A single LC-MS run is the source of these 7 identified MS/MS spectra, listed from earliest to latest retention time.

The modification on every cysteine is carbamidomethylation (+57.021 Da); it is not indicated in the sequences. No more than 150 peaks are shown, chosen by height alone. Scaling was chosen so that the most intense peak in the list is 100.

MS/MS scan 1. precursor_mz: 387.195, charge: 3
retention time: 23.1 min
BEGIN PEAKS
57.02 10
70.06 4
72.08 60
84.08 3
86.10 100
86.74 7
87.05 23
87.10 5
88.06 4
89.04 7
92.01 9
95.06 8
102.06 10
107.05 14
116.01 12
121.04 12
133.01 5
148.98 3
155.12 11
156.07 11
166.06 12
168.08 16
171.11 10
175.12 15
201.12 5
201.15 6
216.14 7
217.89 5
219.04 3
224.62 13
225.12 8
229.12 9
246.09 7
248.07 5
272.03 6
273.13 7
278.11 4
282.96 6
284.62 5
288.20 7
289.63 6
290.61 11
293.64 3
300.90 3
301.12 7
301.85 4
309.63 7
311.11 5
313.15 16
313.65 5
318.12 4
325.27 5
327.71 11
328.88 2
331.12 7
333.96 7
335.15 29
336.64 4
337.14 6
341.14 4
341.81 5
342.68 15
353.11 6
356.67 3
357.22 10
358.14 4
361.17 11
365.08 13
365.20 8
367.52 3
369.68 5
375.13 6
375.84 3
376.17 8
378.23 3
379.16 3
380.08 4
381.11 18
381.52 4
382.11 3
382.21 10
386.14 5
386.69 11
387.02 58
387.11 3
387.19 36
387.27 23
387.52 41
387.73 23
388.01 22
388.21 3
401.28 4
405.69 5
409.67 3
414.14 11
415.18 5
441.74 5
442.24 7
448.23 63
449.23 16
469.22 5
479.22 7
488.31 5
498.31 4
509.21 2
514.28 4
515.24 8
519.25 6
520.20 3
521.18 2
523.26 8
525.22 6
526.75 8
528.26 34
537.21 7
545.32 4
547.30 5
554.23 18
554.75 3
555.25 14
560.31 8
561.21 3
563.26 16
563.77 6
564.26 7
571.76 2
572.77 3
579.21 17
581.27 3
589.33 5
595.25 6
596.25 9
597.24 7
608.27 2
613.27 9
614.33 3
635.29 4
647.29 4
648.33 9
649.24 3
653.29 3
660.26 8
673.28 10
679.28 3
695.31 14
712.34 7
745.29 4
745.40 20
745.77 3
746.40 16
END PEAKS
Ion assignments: 175.12: y1 +R; 335.15: y2 +C; 168.08: y2²⁺; 448.23: y3 +I; 224.62: y3²⁺; 547.30: y4 +V; 745.40: y6 +PT; 441.74: y7²⁺ +H; 523.26: y8²⁺ +Y; 415.18: b3 +NYH; 613.27: b5 +PT; 712.34: b6 +V; 356.67: b6²⁺; 318.12: y2-NH3; 595.25: b5-H2O; 596.25: b5-NH3; 695.31: b6-NH3; 87.05: a1; 381.52: prec-NH3³⁺; 387.19: prec³⁺; 70.06: imm(P); 72.08: imm(V); 86.10: imm(L/I); 87.10: imm(L/I) isotope; 88.06: a1 isotope; 387.52: prec³⁺ isotope; 746.40: y6 isotope
First choice: NYHPTVICR
Assignment confidence: 0.99
Alternatives: none found
Formula: C50H78N16O14S
Explained intensity: 36%
Order not fixed by the main ion series: P4-T5

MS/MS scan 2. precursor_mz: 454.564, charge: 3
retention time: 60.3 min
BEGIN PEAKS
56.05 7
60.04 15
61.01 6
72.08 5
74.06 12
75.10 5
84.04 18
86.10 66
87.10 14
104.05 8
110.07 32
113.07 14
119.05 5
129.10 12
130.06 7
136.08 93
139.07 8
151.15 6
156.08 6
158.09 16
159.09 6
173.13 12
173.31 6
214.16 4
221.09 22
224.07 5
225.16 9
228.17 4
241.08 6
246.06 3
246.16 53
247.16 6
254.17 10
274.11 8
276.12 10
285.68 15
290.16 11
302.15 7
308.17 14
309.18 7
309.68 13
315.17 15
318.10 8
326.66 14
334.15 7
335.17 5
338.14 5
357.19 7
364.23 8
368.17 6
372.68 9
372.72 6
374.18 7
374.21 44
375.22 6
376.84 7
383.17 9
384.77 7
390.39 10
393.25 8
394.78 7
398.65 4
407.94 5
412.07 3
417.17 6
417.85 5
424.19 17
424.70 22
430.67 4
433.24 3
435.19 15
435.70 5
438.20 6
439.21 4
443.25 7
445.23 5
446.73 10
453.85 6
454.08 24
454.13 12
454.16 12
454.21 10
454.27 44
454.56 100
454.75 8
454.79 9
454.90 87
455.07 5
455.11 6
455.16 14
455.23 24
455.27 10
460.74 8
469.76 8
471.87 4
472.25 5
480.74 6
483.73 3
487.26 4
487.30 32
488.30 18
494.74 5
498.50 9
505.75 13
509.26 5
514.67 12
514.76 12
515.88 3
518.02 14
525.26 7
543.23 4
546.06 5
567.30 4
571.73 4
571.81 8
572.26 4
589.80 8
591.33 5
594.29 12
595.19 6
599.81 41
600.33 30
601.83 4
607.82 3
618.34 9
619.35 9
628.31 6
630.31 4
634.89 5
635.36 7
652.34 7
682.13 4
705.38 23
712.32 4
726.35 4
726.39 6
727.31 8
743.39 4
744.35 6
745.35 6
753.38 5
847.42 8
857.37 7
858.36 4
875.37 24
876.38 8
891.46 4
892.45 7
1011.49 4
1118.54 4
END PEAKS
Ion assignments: 246.16: y2 +AR; 374.21: y3 +Q; 487.30: y4 +L; 618.34: y5 +M; 309.68: y5²⁺; 705.38: y6 +S; 891.46: y7 +W; 514.76: y8²⁺ +H; 599.81: y10²⁺ +GL; 221.09: b2 +YG; 744.35: b6; 372.68: b6²⁺; 875.37: b7 +M; 438.20: b7²⁺; 494.74: b8²⁺ +L; 594.29: b10²⁺ +QA; 158.09: y1-NH3; 357.19: y3-NH3; 1011.49: y8-NH3; 505.75: y8-H2O²⁺; 726.35: b6-H2O; 857.37: b7-H2O; 84.04: imm(Q-NH3); 86.10: imm(L/I); 104.05: imm(M); 110.07: imm(H); 136.08: imm(Y); 159.09: imm(W); 87.10: imm(L/I) isotope; 247.16: y2 isotope; 375.22: y3 isotope; 876.38: b7 isotope
First choice: YGLHWSMLQAR
Assignment confidence: 0.99
Alternatives: none found
Formula: C62H92N18O15S
Explained intensity: 35%
Order not fixed by the main ion series: none

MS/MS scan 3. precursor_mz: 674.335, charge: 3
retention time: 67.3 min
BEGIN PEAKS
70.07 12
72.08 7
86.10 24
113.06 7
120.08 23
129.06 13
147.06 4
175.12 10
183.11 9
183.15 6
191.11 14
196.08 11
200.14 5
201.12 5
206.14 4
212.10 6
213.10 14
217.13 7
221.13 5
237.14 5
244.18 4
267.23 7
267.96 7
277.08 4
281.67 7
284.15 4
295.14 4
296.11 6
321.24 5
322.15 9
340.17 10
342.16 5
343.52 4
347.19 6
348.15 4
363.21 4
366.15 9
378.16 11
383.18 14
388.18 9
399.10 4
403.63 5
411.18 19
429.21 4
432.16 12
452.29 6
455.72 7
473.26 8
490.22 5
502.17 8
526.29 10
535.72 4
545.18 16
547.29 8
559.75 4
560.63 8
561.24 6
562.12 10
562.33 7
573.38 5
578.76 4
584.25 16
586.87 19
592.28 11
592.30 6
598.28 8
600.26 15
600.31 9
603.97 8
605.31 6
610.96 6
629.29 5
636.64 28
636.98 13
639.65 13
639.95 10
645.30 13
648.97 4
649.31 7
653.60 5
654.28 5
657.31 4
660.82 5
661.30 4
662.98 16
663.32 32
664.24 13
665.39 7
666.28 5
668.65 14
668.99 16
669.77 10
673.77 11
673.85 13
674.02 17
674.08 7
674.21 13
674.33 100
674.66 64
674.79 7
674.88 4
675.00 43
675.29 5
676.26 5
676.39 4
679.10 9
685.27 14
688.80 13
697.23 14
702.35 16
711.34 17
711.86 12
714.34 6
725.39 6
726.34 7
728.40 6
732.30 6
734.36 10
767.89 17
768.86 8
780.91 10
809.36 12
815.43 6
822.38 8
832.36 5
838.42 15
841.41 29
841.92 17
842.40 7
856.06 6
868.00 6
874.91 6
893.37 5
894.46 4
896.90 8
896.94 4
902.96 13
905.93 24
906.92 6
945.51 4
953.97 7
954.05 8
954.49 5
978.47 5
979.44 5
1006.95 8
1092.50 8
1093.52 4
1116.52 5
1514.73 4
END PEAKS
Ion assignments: 175.12: y1 +R; 547.29: y4 +KED; 411.18: y6²⁺ +CN; 979.44: y8 +SA; 490.22: y8²⁺; 1092.50: y9 +L; 660.82: y11²⁺ +EV; 711.34: y12²⁺ +T; 767.89: y13²⁺ +L; 841.41: y14²⁺ +F; 603.97: y15³⁺ +Q; 953.97: y16²⁺ +P; 212.10: b2 +NP; 340.17: b3 +Q; 600.31: b5 +FL; 896.94: y15-NH3²⁺; 322.15: b3-H2O; 668.65: prec-NH3³⁺; 674.33: prec³⁺; 70.07: imm(P); 72.08: imm(V); 86.10: imm(L/I); 120.08: imm(F); 674.66: prec³⁺ isotope; 675.00: prec³⁺ 2nd isotope; 841.92: y14²⁺ isotope
First choice: NPQFLTEVLSACNKEDR
Assignment confidence: 0.99
Alternatives: none found
Formula: C85H137N25O30S
Explained intensity: 31%
Order not fixed by the main ion series: E7-V8, S10-A11, C12-N13, K14-D16

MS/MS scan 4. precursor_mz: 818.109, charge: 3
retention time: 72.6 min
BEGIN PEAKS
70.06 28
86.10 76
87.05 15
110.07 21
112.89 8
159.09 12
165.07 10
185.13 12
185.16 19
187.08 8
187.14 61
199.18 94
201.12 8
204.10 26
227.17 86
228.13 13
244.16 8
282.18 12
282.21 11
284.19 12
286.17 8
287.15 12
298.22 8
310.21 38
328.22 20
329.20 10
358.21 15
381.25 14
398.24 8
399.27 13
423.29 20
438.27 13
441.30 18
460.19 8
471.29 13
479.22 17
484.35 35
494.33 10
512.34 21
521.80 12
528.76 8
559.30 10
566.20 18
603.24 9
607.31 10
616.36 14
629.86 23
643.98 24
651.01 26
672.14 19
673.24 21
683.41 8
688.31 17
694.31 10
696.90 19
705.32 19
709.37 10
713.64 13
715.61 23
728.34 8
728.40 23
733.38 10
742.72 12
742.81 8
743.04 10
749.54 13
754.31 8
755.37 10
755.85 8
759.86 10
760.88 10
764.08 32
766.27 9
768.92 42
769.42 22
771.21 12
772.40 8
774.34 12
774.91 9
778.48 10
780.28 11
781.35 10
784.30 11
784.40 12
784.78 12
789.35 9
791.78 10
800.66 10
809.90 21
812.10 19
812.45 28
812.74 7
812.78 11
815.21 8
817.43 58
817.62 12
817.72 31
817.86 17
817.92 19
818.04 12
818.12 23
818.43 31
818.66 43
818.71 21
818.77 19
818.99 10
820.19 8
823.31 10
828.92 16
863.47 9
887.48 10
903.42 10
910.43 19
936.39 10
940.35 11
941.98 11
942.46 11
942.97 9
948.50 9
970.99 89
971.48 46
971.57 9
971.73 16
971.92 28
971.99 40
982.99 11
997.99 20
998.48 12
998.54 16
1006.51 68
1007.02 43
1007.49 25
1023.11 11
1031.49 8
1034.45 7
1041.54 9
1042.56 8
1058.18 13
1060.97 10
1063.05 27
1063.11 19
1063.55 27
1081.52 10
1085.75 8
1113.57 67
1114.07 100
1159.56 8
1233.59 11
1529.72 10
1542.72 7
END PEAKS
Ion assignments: 244.16: y2 +PK; 358.21: y3 +N; 471.29: y4 +I; 607.31: y11²⁺; 828.92: y15²⁺; 942.46: y17²⁺ +NI; 970.99: y18²⁺ +G; 1006.51: y19²⁺ +A; 1063.05: y20²⁺ +I; 1113.57: y21²⁺ +T; 742.72: y21³⁺; 227.17: b2 +LI; 328.22: b3 +T; 441.30: b4 +I; 512.34: b5 +A; 683.41: b7 +GN; 997.99: y19-NH3²⁺; 310.21: b3-H2O; 423.29: b4-H2O; 494.33: b5-H2O; 778.48: b8-H2O; 982.99: b19-NH3²⁺; 199.18: a2; 484.35: a5; 812.10: prec-H2O³⁺; 286.17: int TIA; 70.06: imm(P); 86.10: imm(L/I); 942.97: y17²⁺ isotope; 971.48: y18²⁺ isotope; 998.48: y19-NH3²⁺ isotope; 1007.02: y19²⁺ isotope; 1063.55: y20²⁺ isotope; 1114.07: y21²⁺ isotope
First choice: LITIAGNINESLGDGRLEDINPK
Assignment confidence: 0.90
Alternatives: none found
Formula: C105H178N30O37
Explained intensity: 39%
Order not fixed by the main ion series: N9-L12, G13-D19, P22-K23

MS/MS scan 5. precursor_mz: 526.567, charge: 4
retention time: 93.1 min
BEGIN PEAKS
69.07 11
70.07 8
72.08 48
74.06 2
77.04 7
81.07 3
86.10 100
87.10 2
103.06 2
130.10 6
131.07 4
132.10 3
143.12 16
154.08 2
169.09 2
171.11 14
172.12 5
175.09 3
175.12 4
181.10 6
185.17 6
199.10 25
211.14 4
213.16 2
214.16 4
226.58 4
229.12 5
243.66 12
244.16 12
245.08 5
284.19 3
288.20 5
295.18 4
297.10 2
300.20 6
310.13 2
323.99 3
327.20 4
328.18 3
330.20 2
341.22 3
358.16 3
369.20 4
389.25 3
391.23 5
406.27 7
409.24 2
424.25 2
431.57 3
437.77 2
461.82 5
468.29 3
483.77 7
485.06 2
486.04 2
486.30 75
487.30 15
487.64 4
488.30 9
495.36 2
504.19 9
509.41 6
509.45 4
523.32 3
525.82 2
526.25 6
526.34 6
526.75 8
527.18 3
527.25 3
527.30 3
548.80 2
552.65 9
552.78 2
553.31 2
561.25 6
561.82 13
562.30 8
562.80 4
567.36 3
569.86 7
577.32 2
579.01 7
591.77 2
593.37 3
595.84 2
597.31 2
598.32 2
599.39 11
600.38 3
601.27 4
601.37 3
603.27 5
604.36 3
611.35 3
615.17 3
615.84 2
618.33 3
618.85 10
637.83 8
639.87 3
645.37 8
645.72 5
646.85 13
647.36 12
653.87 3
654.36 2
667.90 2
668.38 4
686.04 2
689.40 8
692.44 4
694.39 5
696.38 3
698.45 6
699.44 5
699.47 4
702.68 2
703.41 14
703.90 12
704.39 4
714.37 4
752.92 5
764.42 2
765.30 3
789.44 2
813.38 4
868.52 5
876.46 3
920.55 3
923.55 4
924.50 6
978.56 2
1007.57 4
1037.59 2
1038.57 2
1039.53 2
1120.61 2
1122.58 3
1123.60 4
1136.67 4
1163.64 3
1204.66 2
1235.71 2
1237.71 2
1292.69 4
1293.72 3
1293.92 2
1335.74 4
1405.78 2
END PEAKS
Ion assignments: 175.12: y1 +R; 288.20: y2 +I; 389.25: y3 +T; 486.30: y4 +P; 243.66: y4²⁺; 599.39: y5 +I; 300.20: y5²⁺; 698.45: y6 +V; 406.27: y7²⁺ +I; 579.01: y15³⁺; 171.11: b2 +VA; 692.44: b7; 468.29: b9²⁺ +KD; 1292.69: b12 +ELD; 646.85: b12²⁺; 1405.78: b13 +I; 703.41: b13²⁺; 752.92: b14²⁺ +V; 341.22: y6-NH3²⁺; 694.39: b13-H2O²⁺; 143.12: a2; 169.09: int AP; 211.14: int PL; 229.12: int LD; 409.24: int PTPL; 70.07: imm(P); 72.08: imm(V); 74.06: imm(T); 86.10: imm(L/I); 87.10: imm(L/I) isotope; 487.30: y4 isotope; 703.90: b13²⁺ isotope
First choice: VAPTPLLKDELDIVIPTIR
Assignment confidence: 0.99
Alternatives: none found
Formula: C97H167N23O28
Explained intensity: 46%
Order not fixed by the main ion series: V1-A2, P3-T4, P5-L7, K8-D9, E10-D12

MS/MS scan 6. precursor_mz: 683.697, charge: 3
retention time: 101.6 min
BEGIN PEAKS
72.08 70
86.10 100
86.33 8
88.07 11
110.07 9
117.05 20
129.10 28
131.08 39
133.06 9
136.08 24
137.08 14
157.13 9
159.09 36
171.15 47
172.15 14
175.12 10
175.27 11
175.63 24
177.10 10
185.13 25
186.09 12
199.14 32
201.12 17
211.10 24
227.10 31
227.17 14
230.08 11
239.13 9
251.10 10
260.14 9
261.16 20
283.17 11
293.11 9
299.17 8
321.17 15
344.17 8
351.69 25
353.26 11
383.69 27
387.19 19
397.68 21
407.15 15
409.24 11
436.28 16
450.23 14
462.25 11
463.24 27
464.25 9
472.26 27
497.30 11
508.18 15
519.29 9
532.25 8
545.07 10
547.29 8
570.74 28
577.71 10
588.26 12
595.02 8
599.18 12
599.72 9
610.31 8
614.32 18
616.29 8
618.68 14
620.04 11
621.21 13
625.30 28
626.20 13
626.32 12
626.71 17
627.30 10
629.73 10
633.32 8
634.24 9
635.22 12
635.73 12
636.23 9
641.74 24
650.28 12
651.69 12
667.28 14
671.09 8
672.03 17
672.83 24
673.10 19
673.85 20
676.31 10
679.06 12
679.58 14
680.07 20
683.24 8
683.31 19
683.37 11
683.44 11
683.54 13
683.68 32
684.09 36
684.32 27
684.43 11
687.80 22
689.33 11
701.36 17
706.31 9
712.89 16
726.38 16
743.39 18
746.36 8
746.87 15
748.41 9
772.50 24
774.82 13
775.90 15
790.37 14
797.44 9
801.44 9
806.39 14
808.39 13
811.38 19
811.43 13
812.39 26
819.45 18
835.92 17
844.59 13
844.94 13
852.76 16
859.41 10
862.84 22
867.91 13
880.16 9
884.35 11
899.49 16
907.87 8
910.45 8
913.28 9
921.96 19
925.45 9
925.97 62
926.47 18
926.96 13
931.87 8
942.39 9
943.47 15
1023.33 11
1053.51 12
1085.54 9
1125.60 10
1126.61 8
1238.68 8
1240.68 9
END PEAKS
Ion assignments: 175.12: y1 +R; 462.25: y3 +TW; 625.30: y4 +Y; 811.38: y5 +W; 1053.51: y7 +EI; 746.36: y11²⁺; 925.97: y14²⁺ +VFL; 199.14: b2 +VV; 1125.60: b10; 1238.68: b11 +I; 712.89: b12²⁺ +W; 344.17: y2-NH3; 397.68: y5-NH3²⁺; 171.15: a2; 689.33: int PEIWY; 790.37: int PEIWYT; 72.08: imm(V); 86.10: imm(L/I); 136.08: imm(Y); 159.09: imm(W); 926.47: y14²⁺ isotope; 926.96: y14²⁺ 2nd isotope; 1126.61: b10 isotope
First choice: VVVFLHGFPEIWYTWR
Assignment confidence: 0.90
Alternatives: none found
Formula: C104H141N23O21
Explained intensity: 24%
Order not fixed by the main ion series: V3-L5, H6-P9, T14-W15

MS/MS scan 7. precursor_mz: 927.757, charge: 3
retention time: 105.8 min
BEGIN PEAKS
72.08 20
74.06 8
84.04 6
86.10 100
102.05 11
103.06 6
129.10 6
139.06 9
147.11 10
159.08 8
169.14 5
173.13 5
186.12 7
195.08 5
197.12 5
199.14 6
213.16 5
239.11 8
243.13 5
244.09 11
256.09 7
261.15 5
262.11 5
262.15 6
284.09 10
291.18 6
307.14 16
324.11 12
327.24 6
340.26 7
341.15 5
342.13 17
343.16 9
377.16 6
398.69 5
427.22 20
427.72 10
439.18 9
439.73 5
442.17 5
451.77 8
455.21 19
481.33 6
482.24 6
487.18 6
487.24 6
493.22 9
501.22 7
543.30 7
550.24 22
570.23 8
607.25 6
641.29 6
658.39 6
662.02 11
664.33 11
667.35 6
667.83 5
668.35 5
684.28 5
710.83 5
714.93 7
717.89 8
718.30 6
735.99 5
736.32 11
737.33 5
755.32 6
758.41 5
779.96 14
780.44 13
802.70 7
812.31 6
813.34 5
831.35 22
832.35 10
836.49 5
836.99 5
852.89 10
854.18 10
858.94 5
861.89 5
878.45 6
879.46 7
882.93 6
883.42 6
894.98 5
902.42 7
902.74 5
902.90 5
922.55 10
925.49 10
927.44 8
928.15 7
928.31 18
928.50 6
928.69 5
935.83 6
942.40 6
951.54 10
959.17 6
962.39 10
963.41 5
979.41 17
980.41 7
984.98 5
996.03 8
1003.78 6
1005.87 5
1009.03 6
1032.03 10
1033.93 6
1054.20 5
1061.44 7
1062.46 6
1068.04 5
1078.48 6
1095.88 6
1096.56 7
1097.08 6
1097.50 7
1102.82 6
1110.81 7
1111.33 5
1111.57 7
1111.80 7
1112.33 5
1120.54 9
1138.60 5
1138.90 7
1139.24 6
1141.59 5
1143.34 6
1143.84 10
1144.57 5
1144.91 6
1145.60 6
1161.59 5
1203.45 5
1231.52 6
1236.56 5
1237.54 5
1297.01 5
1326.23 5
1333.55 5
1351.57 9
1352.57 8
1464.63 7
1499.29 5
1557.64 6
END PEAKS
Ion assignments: 147.11: y1 +K; 307.14: y2 +C; 493.22: y3 +W; 550.24: y4 +G; 736.32: y5 +W; 979.41: y7 +NE; 1078.48: y8 +V; 1236.56: y10 +GT; 1351.57: y11 +D; 1464.63: y12 +L; 342.13: b3 +[Gln->pyro-Glu]-QTE; 455.21: b4 +I; 570.23: b5 +D; 684.28: b6 +N; 831.35: b7 +F; 962.39: b8 +M; 1061.44: b9 +V; 129.10: y1-H2O; 1333.55: y11-H2O; 1097.50: y18-H2O²⁺; 195.08: b2-H2O; 324.11: b3-H2O; 813.34: b7-H2O; 84.04: a1; 427.22: a4; 343.16: int IDN; 72.08: imm(V); 86.10: imm(L/I); 737.33: y5 isotope; 832.35: b7 isotope; 980.41: y7 isotope; 1352.57: y11 isotope
First choice: [Gln->pyro-Glu]-QTEIDNFMVQQLDGTVNEWGWCK
Assignment confidence: 0.90
Alternatives: none found
Formula: C122H177N31O40S2
Explained intensity: 35%
Order not fixed by the main ion series: Q1-E3, G14-T15, N17-E18

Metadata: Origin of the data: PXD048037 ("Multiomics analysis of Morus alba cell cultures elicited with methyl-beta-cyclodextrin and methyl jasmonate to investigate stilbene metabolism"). In terms of species, the sample is from Morus alba. The sample: material: suspension culture cells; extract: total protein, phenol extraction, tryptic digest; time: 48 h. Proteins were subjected to digestion with trypsin. Recorded with CID fragmentation (instrument: 6550 iFunnel Q-TOF LC/MS).